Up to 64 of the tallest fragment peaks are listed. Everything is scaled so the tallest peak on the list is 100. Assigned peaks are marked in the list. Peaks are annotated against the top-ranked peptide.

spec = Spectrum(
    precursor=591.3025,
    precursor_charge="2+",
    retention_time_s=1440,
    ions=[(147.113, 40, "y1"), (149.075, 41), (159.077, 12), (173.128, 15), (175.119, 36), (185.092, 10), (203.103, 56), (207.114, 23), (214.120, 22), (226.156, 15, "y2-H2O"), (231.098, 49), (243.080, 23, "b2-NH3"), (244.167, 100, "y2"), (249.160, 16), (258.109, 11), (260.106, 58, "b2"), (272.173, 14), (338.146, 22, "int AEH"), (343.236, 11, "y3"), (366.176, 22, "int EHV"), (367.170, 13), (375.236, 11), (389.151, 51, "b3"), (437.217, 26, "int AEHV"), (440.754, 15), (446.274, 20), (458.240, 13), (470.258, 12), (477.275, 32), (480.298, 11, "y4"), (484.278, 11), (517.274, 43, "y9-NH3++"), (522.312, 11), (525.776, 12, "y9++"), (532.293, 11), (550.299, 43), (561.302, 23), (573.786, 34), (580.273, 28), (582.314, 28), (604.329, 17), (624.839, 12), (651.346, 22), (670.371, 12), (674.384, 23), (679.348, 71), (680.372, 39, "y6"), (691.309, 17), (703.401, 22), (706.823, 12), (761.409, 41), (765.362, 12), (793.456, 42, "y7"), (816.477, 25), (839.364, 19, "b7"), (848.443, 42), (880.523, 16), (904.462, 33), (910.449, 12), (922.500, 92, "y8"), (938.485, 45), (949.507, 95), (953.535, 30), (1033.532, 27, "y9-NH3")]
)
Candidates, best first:
  MQELAEHVPK (confidence 99%)
Calculated monoisotopic mass: 1180.5910 Da; Precursor error: -0.5 ppm; Share of listed intensity explained: 36%; Cleavages seen: 8 of 9; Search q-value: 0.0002; Protein match: DNA replication licensing factor MCM7 (MCM7, P43299); Location: 231-240; Organism: Arabidopsis thaliana; Neutral mass: 1180.590 Da; Order taken from the database: A5-E6

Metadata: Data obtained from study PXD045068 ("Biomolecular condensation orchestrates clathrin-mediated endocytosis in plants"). The origin of the sample is Arabidopsis thaliana. The study asks how the disordered TPLATE complex subunits AtEH1 and AtEH2 drive biomolecular condensation during clathrin-mediated endocytosis in plants. Proximity labelling with AtEH1 fused to TurboID in Arabidopsis cell suspension cultures identified proximal proteins, compared against a large set of TurboID experiments with unrelated baits. The sample: strain: PSB-D; material: cell suspension culture. enzyme=trypsin. The mass spectrometer used for acquisition was Q Exactive.